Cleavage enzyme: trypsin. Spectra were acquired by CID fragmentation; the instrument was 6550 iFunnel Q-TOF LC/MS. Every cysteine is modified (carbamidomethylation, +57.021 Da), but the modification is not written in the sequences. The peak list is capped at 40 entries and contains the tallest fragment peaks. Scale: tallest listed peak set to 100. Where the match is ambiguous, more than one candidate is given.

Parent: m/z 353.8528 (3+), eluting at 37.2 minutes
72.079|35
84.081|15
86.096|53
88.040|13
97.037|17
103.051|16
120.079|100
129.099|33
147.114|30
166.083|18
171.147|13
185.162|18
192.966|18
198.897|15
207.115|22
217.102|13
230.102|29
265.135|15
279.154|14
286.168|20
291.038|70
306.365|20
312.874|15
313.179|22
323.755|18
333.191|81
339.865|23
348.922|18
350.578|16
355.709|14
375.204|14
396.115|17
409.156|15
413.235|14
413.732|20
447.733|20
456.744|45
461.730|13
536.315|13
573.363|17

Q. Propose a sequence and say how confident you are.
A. FSDHLEAIK
Probability: 99%
Could also be: -

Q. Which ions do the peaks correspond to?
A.
84.081 K-NH3 immonium
86.096 L/I immonium
88.040 D immonium
120.079 F immonium
147.114 y1+
207.115 a2+
355.709 y6++
413.235 y7++
447.733 y8-H2O++
456.744 y8++
573.363 y5+

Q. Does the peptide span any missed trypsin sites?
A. Count: 0.

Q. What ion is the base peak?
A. At m/z 120.079 the ion is F immonium, which denotes the immonium ion of phenylalanine.

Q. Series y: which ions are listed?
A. y1, y5, y6, y7 and y8.